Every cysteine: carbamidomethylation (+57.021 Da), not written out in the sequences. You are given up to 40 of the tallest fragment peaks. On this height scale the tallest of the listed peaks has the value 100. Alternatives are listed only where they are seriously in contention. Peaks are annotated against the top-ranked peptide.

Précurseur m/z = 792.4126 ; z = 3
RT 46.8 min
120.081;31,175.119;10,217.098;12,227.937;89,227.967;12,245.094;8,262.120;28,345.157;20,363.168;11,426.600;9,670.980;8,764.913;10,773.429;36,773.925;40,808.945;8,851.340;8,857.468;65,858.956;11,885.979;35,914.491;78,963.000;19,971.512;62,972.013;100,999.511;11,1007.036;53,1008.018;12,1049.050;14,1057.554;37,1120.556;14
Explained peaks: y1 +R at 175.119, y13^2+ at 773.429, y14^2+ +A at 808.945, y15^2+ +P at 857.468, y16^2+ +G at 885.979, y17^2+ +G at 914.491, y18^2+ +N at 971.512, y19^2+ +A at 1007.036, b2 +FN at 262.120, b3 +T at 363.168, b20^2+ at 1057.554, y13-17^2+ at 764.913, y18-17^2+ at 963.000, y20-17^2+ at 1049.050, b2-17 at 245.094, b3-18 at 345.157, Imm-F at 120.081, y13^2+ isotope at 773.925, y18^2+ isotope at 972.013
ID: FNTANGGPAPEAITDRIFQISR
Match confidence: strong
Could also be: -
Theoretical neutral mass: 2374.2030 Da; Matched intensity: 78%; Bonds covered: 10 of 21

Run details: Species in the dataset: Mus musculus and Heterocephalus glaber. Sample details: extract: in-gel tryptic digest. Proteolysis was carried out with trypsin. Spectra were recorded on Orbitrap Exploris 480 using HCD fragmentation.